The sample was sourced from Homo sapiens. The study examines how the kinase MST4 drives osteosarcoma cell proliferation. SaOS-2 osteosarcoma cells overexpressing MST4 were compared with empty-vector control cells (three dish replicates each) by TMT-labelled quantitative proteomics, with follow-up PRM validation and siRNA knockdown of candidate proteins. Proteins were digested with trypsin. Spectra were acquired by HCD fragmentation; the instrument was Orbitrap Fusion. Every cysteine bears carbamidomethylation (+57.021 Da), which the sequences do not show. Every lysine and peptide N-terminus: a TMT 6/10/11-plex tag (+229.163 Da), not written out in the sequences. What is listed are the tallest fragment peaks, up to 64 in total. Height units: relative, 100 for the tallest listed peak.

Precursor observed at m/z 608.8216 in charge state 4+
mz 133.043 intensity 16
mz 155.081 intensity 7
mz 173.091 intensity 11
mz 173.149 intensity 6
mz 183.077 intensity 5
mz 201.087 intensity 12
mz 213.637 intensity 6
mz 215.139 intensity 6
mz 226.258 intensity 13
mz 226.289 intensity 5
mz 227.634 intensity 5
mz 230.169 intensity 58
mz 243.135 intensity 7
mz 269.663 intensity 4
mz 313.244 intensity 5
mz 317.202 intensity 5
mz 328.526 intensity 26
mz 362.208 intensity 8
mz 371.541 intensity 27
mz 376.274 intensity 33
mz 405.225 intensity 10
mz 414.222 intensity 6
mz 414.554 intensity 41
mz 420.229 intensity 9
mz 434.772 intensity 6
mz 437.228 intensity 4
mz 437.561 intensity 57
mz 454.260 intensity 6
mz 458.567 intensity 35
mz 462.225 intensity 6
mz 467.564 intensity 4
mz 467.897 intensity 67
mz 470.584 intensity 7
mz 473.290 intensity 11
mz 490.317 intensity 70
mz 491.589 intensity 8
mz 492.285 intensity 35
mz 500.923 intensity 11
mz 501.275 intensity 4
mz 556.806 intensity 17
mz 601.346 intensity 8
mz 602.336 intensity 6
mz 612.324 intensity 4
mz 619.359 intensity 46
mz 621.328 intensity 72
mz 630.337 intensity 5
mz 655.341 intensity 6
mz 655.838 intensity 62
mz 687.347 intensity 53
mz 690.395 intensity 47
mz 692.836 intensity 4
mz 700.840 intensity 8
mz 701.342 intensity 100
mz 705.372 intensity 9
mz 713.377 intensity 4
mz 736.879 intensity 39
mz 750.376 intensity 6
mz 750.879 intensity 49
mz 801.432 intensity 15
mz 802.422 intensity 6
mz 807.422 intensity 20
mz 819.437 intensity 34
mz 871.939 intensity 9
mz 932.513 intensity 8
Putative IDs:
- SHGKDEECVLEAENK, 99%
Modifications: only the fixed ones | Molecular formula: C94[13C]12H173N24[15N]3O35S | Calculated mass: 2431.2622 Da | Mass error: -2.0 ppm | Bond coverage: 13 of 14 | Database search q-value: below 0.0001 | From protein: B-cell receptor-associated protein 29 (BCAP29, Q9UHQ4) | Protein positions: 164-178 | Organism: Homo sapiens | Precursor neutral mass: 2431.257 Da
Fragment annotation: imm C(cam) = 133.04 | internal-EA-CO = 173.09 | internal-EA-H2O = 183.08 | internal-EA = 201.09 | internal-LE-CO = 215.14 | b2++ = 227.63 | tag ion = 230.17 | internal-LE = 243.14 | b1 = 317.20 | b5+++ = 328.53 | b6+++ = 371.54 | y1 = 376.27 | b7+++ = 414.55 | b4++ = 434.77 | b2 = 454.26 | b8+++ = 467.90 | y2-NH3 = 473.29 | y2 = 490.32 | b5++ = 492.29 | b9+++ = 500.92 | b6++ = 556.81 | y3-H2O = 601.35 | y3-NH3 = 602.34 | b7-H2O++ = 612.32 | y3 = 619.36 | b7++ = 621.33 | y4 = 690.40 | b8-NH3++ = 692.84 | b8++ = 701.34 | b9++ = 750.88 | y5-H2O = 801.43 | b10++ = 807.42 | y5 = 819.44 | b11++ = 871.94 | y6 = 932.51